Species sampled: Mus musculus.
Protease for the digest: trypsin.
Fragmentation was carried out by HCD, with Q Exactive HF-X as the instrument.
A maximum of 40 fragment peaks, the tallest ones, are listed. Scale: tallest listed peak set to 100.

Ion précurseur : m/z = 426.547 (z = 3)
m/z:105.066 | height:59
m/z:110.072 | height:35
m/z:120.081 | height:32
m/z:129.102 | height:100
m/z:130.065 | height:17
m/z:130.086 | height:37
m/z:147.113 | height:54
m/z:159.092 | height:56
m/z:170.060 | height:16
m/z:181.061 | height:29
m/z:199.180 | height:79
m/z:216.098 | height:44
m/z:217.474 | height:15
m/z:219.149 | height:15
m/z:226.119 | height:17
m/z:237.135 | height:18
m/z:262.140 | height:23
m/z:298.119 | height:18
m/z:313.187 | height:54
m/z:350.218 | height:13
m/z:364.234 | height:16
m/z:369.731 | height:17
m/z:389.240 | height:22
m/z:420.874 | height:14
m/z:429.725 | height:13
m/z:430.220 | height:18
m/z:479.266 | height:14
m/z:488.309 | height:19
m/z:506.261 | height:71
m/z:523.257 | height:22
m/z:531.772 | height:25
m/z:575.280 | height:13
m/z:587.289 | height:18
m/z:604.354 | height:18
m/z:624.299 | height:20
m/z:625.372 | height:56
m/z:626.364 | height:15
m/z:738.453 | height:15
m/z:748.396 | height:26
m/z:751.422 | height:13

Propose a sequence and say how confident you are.
SQWQNKPFDK - 0.99

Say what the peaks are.
y1 = 147.11; y2 = 262.14; y4 = 506.26; y6 = 748.40; y8(2+) = 531.77; b2 = 216.10; y1-18 = 129.10; y1-17 = 130.09; y7-18(2+) = 429.73; y7-17(2+) = 430.22; y8-17(2+) = 523.26; y9-17(2+) = 587.29; parent-17(3+) = 420.87; imm F = 120.08; imm W = 159.09
Probable co-eluting peptide: IIHVLEK (2+, m/z 426.27): b3 = 364.23; y3 = 389.24; y4 = 488.31; y6 = 738.45